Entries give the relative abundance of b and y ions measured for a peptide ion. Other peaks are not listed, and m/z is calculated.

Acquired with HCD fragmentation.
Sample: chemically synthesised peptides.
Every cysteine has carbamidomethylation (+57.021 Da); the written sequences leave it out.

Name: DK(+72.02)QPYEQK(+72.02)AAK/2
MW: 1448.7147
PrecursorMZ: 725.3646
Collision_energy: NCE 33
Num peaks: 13
147.113 5 y1
218.150 5 y2
289.187 5 y3
316.150 50 b2
444.209 18 b3
489.303 9 y4
503.764 4 y8++
617.362 9 y5
746.404 9 y6
909.468 8 y7
1006.520 100 y8
1134.579 6 y9
1232.579 1 b9

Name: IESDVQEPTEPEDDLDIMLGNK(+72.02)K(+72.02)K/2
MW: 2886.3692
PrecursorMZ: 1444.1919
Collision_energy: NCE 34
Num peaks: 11
243.134 59 b2
330.166 18 b3
347.229 57 y2
445.193 34 b4
544.261 43 b5
718.409 100 y5
801.362 20 b7
831.493 62 y6
962.534 72 y7
1075.618 46 y8
1759.878 38 y14

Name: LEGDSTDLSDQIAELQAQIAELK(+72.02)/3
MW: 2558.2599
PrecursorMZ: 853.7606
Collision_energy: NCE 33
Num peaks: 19
243.134 53 b2
300.155 19 b3
415.182 23 b4
532.298 33 y4
603.262 16 b6
645.382 19 y5
718.289 67 b7
773.440 49 y6
831.373 39 b8
844.477 49 y7
918.405 19 b9
972.536 30 y8
1033.432 31 b10
1085.620 20 y9
1161.491 100 b11
1214.663 57 y10
1274.575 28 b12
1285.700 97 y11
1345.612 26 b13

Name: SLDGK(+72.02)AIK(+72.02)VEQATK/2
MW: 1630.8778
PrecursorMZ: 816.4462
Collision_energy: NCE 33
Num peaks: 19
147.113 25 y1
201.123 38 b2
248.160 12 y2
316.150 17 b3
319.198 17 y3
373.172 49 b4
447.256 26 y4
573.288 7 b5
576.299 40 y5
644.325 13 b6
657.351 4 b11++
675.367 45 y6
757.409 14 b7
875.483 75 y7
988.567 61 y8
1059.604 100 y9
1259.721 6 y10
1316.742 20 y11
1431.769 18 y12

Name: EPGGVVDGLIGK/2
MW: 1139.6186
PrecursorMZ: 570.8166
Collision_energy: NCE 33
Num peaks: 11
147.113 12 y1
204.134 1 y2
227.103 2 b2
284.124 2 b3
317.218 1 y3
341.146 1 b4
429.258 2 y9++
440.214 15 b5
487.324 1 y5
701.419 100 y7
800.488 49 y8

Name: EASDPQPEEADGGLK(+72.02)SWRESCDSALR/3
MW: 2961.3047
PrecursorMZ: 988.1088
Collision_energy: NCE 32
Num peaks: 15
175.119 45 y1
201.087 48 b2
288.119 6 b3
288.203 18 y2
403.146 58 b4
446.272 100 y4
628.257 49 b6
640.296 2 y10++
725.310 5 b7
868.923 5 y14++
935.411 3 b17++
937.404 7 y8
954.947 2 y16++
990.466 4 y17++
1232.064 11 y21++

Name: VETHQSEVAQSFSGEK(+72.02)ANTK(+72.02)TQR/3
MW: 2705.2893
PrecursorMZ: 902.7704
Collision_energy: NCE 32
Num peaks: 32
175.119 33 y1
229.118 17 b2
303.178 14 y2
404.225 44 y3
406.183 2 b7++
445.738 4 y7++
455.717 4 b8++
467.225 4 b4
545.796 10 y8++
555.265 33 b10++
595.283 17 b5
598.781 3 b11++
604.341 25 y4
638.828 6 y10++
682.315 28 b6
705.389 25 y5
808.863 4 b15++
811.358 28 b7
819.432 91 y6
890.469 100 y7
908.921 4 b16++
910.427 37 b8
981.464 38 b9
1090.585 29 y8
1109.522 17 b10
1196.554 25 b11
1276.649 47 y10
1343.623 4 b12
1363.681 38 y11
1430.655 2 b13
1487.676 6 b14
1616.719 17 b15

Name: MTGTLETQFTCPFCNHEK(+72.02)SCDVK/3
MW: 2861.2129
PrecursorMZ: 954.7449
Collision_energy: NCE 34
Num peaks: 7
147.113 64 y1
233.095 67 b2
246.181 100 y2
290.117 15 b3
361.208 13 y3
391.165 30 b4
504.249 15 b5

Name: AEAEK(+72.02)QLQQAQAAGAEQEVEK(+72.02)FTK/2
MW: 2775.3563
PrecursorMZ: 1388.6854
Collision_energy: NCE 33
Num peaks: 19
201.087 26 b2
248.160 35 y2
272.124 35 b3
395.229 67 y3
595.345 100 y4
601.283 54 b5
724.388 52 y5
729.341 46 b6
823.456 45 y6
842.425 39 b7
952.499 24 y7
970.484 20 b8
1080.557 22 y8
1209.600 31 y9
1337.658 76 y11
1408.695 51 y12
1479.733 61 y13
1678.828 44 y15
1806.887 24 y16

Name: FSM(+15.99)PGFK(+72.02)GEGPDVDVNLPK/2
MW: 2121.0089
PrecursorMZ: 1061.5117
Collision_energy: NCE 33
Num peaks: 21
147.113 15 y1
235.108 8 b2
244.166 100 y2
357.250 11 y3
382.143 11 b3
471.293 20 y4
570.361 33 y5
685.388 21 y6
784.456 15 y7
870.944 44 y16++
883.391 8 b16++
883.402 8 b7
899.483 4 y8
996.536 14 y9
1053.557 45 y10
1182.600 12 y11
1239.622 75 y12
1439.738 26 y13
1586.806 6 y14
1643.828 5 y15
1740.880 19 y16

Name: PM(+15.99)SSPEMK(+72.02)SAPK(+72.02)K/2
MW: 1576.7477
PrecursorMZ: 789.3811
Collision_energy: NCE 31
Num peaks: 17
147.113 10 y1
245.095 35 b2
332.127 26 b3
347.229 4 y2
419.159 17 b4
444.282 100 y3
515.319 16 y4
602.351 18 y5
716.328 1 b12++
776.295 2 b7
802.467 14 y6
933.507 4 y7
976.411 7 b8
1062.550 6 y8
1159.603 46 y9
1246.635 12 y10
1333.667 21 y11

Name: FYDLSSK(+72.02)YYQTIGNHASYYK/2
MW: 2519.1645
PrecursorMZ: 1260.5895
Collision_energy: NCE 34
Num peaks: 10
147.113 19 y1
310.176 32 y2
311.139 23 b2
426.166 100 b3
560.271 22 y4
631.309 19 y5
768.367 26 y6
939.432 53 y8
1153.564 33 y10
1444.686 20 y12